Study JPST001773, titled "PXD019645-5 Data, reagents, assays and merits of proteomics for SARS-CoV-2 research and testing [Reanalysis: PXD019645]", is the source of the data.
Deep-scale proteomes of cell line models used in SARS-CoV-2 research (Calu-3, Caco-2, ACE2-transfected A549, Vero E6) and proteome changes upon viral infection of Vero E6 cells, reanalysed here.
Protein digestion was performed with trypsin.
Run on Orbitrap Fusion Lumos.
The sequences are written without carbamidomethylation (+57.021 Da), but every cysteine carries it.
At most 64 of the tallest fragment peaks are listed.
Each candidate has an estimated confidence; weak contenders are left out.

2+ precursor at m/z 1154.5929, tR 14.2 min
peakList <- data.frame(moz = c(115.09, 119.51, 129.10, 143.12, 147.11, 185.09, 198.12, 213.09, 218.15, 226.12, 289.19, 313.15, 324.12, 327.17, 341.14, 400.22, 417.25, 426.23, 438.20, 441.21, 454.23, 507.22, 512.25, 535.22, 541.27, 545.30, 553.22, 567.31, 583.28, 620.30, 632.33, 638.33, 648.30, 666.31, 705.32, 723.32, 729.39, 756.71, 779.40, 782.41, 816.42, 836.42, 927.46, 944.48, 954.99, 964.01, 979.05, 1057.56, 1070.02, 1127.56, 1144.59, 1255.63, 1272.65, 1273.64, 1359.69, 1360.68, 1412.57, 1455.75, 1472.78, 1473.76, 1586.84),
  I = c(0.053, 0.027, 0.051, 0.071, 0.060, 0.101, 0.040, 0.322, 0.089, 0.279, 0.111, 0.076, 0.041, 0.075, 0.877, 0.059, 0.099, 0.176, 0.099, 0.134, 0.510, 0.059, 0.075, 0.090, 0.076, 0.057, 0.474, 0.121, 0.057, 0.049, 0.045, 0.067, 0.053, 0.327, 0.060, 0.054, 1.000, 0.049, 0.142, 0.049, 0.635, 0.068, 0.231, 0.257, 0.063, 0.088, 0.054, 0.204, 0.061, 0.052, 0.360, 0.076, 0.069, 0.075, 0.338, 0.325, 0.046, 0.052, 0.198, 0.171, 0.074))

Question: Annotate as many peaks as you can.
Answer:
  147.11 y1 +K
  218.15 y2 +A
  289.19 y3 +A
  417.25 y4 +Q
  545.30 y5 +Q
  632.33 y6 +S
  729.39 y7 +P
  816.42 y8 +S
  944.48 y9 +Q
  1057.56 y10 +L
  1144.59 y11 +S
  1272.65 y12 +Q
  1359.69 y13 +S
  1472.78 y14 +I
  723.32 b7
  836.42 b8 +I
  129.10 y1-H2O
  400.22 y4-NH3
  927.46 y9-NH3
  1127.56 y11-NH3
  1255.63 y12-NH3
  1455.75 y14-NH3
  954.99 y18-NH3^2
  705.32 b7-H2O
  143.12 a2
  185.09 internal SP
  198.12 internal PQ-CO
  213.09 internal PD
  226.12 internal PQ
  313.15 internal QSP
  341.14 internal DPQ
  426.23 internal LQSP
  438.20 internal PDPQ
  441.21 internal PSQQ
  454.23 internal PQDI
  512.25 internal PSQQA
  553.22 internal PDPQD
  567.31 internal PQDII
  583.28 internal PSQQAA
  666.31 internal PDPQDI

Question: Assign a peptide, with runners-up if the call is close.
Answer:
1. GLPDPQDIISQSLQSPSQQAAK (confidence 0.99)

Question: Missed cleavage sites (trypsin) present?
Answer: Missed sites: 0.

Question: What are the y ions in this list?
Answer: y1, y2, y3, y4, y5, y6, y7, y8, y9, y10, y11, y12, y13 and y14.

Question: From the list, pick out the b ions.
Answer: b7 and b8.

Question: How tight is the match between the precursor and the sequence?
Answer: Calculated m/z 1154.5926 implies an error of +0.3 ppm.